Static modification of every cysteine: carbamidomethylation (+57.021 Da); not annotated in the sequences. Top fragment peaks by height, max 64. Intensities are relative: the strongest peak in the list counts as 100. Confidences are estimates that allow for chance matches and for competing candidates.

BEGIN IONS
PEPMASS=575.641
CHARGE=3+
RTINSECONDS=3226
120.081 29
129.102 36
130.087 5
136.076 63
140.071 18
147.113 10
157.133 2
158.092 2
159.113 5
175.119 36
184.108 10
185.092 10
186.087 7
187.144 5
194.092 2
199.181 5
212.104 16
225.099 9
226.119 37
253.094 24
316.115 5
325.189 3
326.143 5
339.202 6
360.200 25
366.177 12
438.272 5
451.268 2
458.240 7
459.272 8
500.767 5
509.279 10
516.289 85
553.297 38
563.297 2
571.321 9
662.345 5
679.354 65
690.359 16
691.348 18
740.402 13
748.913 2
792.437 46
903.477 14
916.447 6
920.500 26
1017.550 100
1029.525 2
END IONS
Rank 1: QTLLDHPQLYGVGQR, very high, 99%
Modified residues: none | Cleavages seen: 8 of 14 | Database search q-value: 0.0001 | Observed mass: 1723.901 Da
Explained peaks: y1 = 175.119, y3 = 360.200, y4 = 459.272, y5 = 516.289, y6 = 679.354, y7 = 792.437, y8 = 920.500, y9 = 1017.550, y9²⁺ = 509.279, y1-NH3 = 158.092, y8-NH3 = 903.477, y9-NH3²⁺ = 500.767, b2-H2O = 212.104, b3-H2O = 325.189, b4-H2O = 438.272, b5-H2O = 553.297, b6-H2O = 690.359, b6-NH3 = 691.348, b8-NH3 = 916.447, b8-H2O²⁺ = 458.240, internal GQ = 186.087, internal DH-CO = 225.099, internal PQ = 226.119, internal DH = 253.094, internal PQL = 339.202, internal LDH = 366.177, immonium Y = 136.076

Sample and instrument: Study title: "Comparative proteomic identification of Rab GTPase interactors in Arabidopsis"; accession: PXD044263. Sample organism: Arabidopsis thaliana. Recorded for this sample: strain: Col-0; material: roots; treatment: naphthyl acetic acid; dose: 5 µM; time: 3 days after treatment (17 days growth); medium: 0.3x Murashige and Skoog, 1% sucrose, liquid; extract: anti-GFP co-immunoprecipitation of crosslinked microsomes. Digestion was done with trypsin. MS instrument: Q Exactive.